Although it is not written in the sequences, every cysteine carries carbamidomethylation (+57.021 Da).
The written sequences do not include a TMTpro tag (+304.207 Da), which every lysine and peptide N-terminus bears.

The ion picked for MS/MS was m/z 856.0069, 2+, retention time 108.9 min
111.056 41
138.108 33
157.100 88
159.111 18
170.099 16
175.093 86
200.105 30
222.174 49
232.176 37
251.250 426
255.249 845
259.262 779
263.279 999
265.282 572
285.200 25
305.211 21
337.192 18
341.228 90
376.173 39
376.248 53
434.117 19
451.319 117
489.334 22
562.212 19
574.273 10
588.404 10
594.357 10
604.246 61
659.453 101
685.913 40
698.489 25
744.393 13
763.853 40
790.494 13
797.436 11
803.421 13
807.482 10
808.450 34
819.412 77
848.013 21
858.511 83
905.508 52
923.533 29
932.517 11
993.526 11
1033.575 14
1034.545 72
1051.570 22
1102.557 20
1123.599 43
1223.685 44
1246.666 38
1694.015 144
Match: ALVAMNENLK
Probability correct: 90%
Other contenders: none close
Mods: only the fixed ones
Formula: C63[13C]14H133N15[15N]4O21S
Calculated mass: 1709.9995 Da
Error: -0.2 ppm
Matched intensity: 9%
Bonds covered: 8 of 9
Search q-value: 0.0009
Source protein: Coiled-coil domain-containing protein 93 (Ccdc93, G3H5F2)
Position in protein: 388-397
Organism: Cricetulus griseus
Precursor neutral mass: 1709.999 Da
Peak annotations: y1 at 451.319; y4 at 807.482; y7 at 1123.599; b1 at 376.248; b2 at 489.334; b3 at 588.404; b4 at 659.453; b5 at 790.494; b7 at 1033.575; y6-H2O at 1034.545; tag ion at 305.211

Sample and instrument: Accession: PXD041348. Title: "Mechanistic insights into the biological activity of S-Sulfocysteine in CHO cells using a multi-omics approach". Sample source (organism): Cricetulus griseus. Conditions of this sample: run type: fraction series; strain: CHO-K1 GS; material: cells; extract: tryptic peptides, high pH reversed-phase fraction; fraction: fraction 3. Digestion protease: trypsin. Acquisition instrument: timsTOF Pro.